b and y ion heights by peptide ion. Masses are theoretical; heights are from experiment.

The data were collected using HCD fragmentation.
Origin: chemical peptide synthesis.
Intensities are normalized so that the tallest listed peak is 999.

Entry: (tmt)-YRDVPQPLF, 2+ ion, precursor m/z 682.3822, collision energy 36
• 166.086 (I=40) "y1"
• 279.170 (I=110) "y2"
• 376.223 (I=250) "y3"
• 382.219 (I=100) "b4^2+"
• 393.234 (I=20) "b1"
• 430.745 (I=190) "b5^2+"
• 486.269 (I=70) "y8^2+"
• 494.774 (I=999) "b6^2+"
• 543.301 (I=669) "b7^2+"
• 549.335 (I=30) "b2"
• 599.843 (I=310) "b8^2+"
• 601.334 (I=30) "y5"
• 664.362 (I=330) "b3"
• 700.403 (I=60) "y6"
• 763.430 (I=140) "b4"
• 860.483 (I=70) "b5"
• 971.531 (I=240) "y8"
• 988.541 (I=769) "b6"
• 1198.678 (I=10) "b8"

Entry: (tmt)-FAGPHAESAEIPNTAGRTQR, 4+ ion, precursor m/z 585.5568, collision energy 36
• 175.119 (I=120) "y1"
• 370.208 (I=549) "b5^2+"
• 377.239 (I=30) "b1"
• 405.727 (I=160) "b6^2+"
• 448.276 (I=80) "b2"
• 470.248 (I=220) "b7^2+"
• 500.768 (I=320) "y9^2+"
• 505.297 (I=999) "b3"
• 513.764 (I=110) "b8^2+"
• 549.282 (I=50) "b9^2+"
• 557.310 (I=260) "y10^2+"
• 602.350 (I=280) "b4"
• 613.804 (I=220) "b10^2+"
• 621.831 (I=140) "y11^2+"
• 657.350 (I=180) "y12^2+"
• 700.866 (I=549) "y13^2+"
• 739.409 (I=50) "b5"
• 765.387 (I=500) "y14^2+"
• 800.906 (I=689) "y15^2+"
• 869.435 (I=110) "y16^2+"
• 939.489 (I=50) "b7"
• 1000.528 (I=150) "y9"
• 1226.600 (I=50) "b10"

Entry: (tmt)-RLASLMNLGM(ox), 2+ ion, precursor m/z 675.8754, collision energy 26
• 166.053 (I=400) "y1"
• 223.075 (I=410) "y2"
• 336.159 (I=160) "y3"
• 386.271 (I=60) "b1"
• 450.202 (I=100) "y4"
• 451.278 (I=60) "b6^2+"
• 508.300 (I=470) "b7^2+"
• 564.842 (I=999) "b8^2+"
• 570.393 (I=80) "b3"
• 581.242 (I=60) "y5"
• 593.352 (I=909) "b9^2+"
• 770.509 (I=170) "b5"
• 901.549 (I=270) "b6"
• 1015.592 (I=410) "b7"
• 1128.676 (I=380) "b8"
• 1185.698 (I=320) "b9"

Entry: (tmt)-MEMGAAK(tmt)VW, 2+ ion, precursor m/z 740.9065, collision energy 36
• 205.097 (I=30) "y1"
• 361.211 (I=410) "b1"
• 490.253 (I=709) "b2"
• 589.327 (I=999) "b7^2+"
• 621.294 (I=290) "b3"
• 638.862 (I=519) "b8^2+"
• 661.423 (I=240) "y3"
• 678.315 (I=320) "b4"
• 732.461 (I=230) "y4"
• 749.352 (I=539) "b5"
• 803.498 (I=110) "y5"
• 820.389 (I=470) "b6"
• 860.519 (I=360) "y6"
• 991.560 (I=350) "y7"
• 1120.602 (I=450) "y8"

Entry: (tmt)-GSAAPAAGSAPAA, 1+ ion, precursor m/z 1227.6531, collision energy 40
• 161.092 (I=10) "y2"
• 258.145 (I=150) "y3"
• 329.182 (I=20) "y4"
• 445.261 (I=999) "b3"
• 516.298 (I=769) "b4"
• 613.351 (I=130) "b5"
• 684.388 (I=240) "b6"
• 755.425 (I=150) "b7"
• 812.446 (I=160) "b8"
• 899.478 (I=110) "b9"
• 970.516 (I=20) "b10"

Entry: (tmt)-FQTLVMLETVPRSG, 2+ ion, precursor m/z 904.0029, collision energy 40
• 377.239 (I=629) "b1"
• 416.225 (I=669) "y4"
• 505.297 (I=549) "b2"
• 515.294 (I=130) "y5"
• 606.345 (I=649) "b3"
• 616.341 (I=699) "y6"
• 719.429 (I=729) "b4"
• 745.384 (I=80) "y7"
• 818.497 (I=999) "b5"
• 858.468 (I=150) "y8"
• 949.538 (I=519) "b6"
• 989.508 (I=290) "y9"
• 1062.622 (I=170) "b7"
• 1088.577 (I=220) "y10"
• 1191.665 (I=230) "b8"
• 1201.661 (I=130) "y11"
• 1302.709 (I=210) "y12"
• 1430.767 (I=140) "y13"

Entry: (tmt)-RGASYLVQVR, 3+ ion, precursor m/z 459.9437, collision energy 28
• 175.119 (I=589) "y1"
• 193.639 (I=60) "b1^2+"
• 222.150 (I=60) "b2^2+"
• 251.161 (I=60) "y4^2+"
• 257.669 (I=70) "b3^2+"
• 274.187 (I=90) "y2"
• 301.185 (I=200) "b4^2+"
• 307.703 (I=60) "y5^2+"
• 382.716 (I=270) "b5^2+"
• 389.235 (I=30) "y6^2+"
• 402.246 (I=470) "y3"
• 439.258 (I=779) "b6^2+"
• 488.793 (I=749) "b7^2+"
• 501.314 (I=869) "y4"
• 552.822 (I=999) "b8^2+"
• 602.356 (I=330) "b9^2+"
• 614.398 (I=350) "y5"
• 764.425 (I=60) "b5"
• 777.462 (I=70) "y6"
• 864.494 (I=30) "y7"
• 877.509 (I=50) "b6"
• 976.578 (I=50) "b7"
• 992.552 (I=30) "y9"

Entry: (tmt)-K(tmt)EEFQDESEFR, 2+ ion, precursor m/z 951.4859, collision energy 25
• 175.119 (I=220) "y1"
• 322.187 (I=619) "y2"
• 538.262 (I=310) "y4"
• 587.428 (I=180) "b1"
• 618.337 (I=70) "b6^2+"
• 667.305 (I=999) "y5"
• 682.859 (I=50) "b7^2+"
• 716.471 (I=140) "b2"
• 790.896 (I=80) "b9^2+"
• 845.513 (I=160) "b3"
• 864.430 (I=70) "b10^2+"
• 1057.458 (I=170) "y8"
• 1120.640 (I=60) "b5"
• 1235.667 (I=829) "b6"
• 1364.710 (I=210) "b7"
• 1580.784 (I=270) "b9"
• 1727.853 (I=80) "b10"

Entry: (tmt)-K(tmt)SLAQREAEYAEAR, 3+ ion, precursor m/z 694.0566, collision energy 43
• 175.119 (I=679) "y1"
• 246.156 (I=999) "y2"
• 294.218 (I=40) "b1^2+"
• 337.734 (I=80) "b2^2+"
• 394.276 (I=90) "b3^2+"
• 429.794 (I=100) "b4^2+"
• 446.236 (I=60) "y4"
• 493.824 (I=60) "b5^2+"
• 571.874 (I=60) "b6^2+"
• 587.428 (I=60) "b1"
• 609.299 (I=170) "y5"
• 636.395 (I=40) "b7^2+"
• 736.435 (I=220) "b9^2+"
• 738.342 (I=50) "y6"
• 747.371 (I=30) "y13^2+"
• 809.379 (I=120) "y7"
• 817.967 (I=140) "b10^2+"
• 853.486 (I=120) "b11^2+"
• 858.581 (I=30) "b4"
• 918.007 (I=150) "b12^2+"
• 938.421 (I=80) "y8"
• 953.525 (I=180) "b13^2+"